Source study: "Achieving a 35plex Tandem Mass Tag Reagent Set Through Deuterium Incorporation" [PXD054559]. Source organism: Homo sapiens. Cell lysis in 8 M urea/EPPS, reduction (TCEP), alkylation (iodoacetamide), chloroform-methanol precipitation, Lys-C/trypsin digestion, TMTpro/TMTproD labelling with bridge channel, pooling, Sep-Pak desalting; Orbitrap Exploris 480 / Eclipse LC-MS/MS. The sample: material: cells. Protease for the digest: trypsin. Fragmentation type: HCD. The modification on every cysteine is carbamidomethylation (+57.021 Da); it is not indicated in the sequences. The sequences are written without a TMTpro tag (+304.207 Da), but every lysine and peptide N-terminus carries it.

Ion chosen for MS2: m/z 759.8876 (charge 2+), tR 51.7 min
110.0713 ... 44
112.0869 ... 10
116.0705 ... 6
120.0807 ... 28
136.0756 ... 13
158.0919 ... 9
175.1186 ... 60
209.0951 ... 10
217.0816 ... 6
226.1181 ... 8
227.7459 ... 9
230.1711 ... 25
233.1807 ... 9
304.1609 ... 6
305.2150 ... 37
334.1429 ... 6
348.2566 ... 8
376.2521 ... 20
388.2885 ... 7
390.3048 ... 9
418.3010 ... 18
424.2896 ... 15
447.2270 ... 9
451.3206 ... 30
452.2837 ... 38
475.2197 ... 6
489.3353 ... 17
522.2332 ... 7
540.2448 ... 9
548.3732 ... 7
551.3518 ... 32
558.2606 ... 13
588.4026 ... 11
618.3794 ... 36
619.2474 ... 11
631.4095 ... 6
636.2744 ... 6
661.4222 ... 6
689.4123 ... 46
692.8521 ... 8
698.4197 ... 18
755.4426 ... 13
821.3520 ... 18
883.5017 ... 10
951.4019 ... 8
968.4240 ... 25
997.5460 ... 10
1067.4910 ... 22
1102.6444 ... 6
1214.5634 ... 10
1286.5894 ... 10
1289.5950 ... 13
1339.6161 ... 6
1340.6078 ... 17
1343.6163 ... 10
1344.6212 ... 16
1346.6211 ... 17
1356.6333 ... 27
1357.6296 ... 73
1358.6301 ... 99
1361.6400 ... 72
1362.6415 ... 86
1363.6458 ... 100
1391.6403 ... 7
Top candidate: FVFGQNMSER
Reliability: 99%
PTMs: only the fixed ones; Calculated monoisotopic mass: 1517.7621 Da; Precursor mass error: -1.0 ppm; Explained intensity: 28%; Backbone bonds with an ion: 8 of 9; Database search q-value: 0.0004; Neutral mass: 1517.761 Da
Fragment assignments: y1 +R (175.1186), y2 +E (304.1609), y4 +MS (522.2332), y5 +N (636.2744), y7 +GQ (821.3520), y8 +F (968.4240), y9 +V (1067.4910), b1 +F (452.2837), b2 +V (551.3518), b3 +F (698.4197), b4 +G (755.4426), b5 +Q (883.5017), b6 +N (997.5460), y1-NH3 (158.0919), y5-NH3 (619.2474), y8-NH3 (951.4019), a1 (424.2896), immonium R-NH3 (112.0869), immonium F (120.0807), cleaved tag (305.2150)